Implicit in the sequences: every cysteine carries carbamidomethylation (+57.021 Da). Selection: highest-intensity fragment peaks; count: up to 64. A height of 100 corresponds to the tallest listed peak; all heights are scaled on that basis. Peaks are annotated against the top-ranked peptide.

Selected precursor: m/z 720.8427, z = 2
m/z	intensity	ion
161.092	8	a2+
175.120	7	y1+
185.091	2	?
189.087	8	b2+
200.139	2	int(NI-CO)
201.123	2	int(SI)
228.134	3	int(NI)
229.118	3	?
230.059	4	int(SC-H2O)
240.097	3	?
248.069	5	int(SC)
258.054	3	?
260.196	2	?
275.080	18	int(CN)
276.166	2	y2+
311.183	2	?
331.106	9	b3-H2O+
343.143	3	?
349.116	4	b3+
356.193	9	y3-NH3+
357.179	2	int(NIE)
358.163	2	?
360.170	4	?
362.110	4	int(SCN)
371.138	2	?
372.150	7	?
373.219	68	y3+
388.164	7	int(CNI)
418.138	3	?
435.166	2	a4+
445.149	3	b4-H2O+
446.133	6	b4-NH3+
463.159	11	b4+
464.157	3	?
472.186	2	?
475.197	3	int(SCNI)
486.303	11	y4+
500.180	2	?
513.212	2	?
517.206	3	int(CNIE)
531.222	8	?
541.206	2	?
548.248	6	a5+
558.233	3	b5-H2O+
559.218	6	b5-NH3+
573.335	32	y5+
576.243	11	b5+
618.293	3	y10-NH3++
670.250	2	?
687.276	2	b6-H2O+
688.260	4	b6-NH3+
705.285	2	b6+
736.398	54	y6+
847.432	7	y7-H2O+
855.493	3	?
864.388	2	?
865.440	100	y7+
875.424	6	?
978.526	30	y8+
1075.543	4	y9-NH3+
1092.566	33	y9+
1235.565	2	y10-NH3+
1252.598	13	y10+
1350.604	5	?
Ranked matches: {"TSCNIEYSIPTR": "high"}
Formula: C60H97N17O22S; Theoretical neutral mass: 1439.6715 Da; Precursor mass error: -0.4 ppm; Share of listed intensity explained: 87%; Backbone bonds with an ion: 10 of 11; Protein's organism: Aquifex aeolicus

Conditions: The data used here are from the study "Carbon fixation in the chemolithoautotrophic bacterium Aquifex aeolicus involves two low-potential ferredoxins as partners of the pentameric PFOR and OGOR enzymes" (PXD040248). The biological source of the sample is Aquifex aeolicus. Sample conditions: strain: VF5; material: cells; medium: SME mineral medium with thiosulfate under H2/CO2; time: late exponential phase; extract: total protein extract (5% SDS), S-Trap digestion. The proteins were cleaved with trypsin. Fragmentation by HCD; spectra measured on Q Exactive.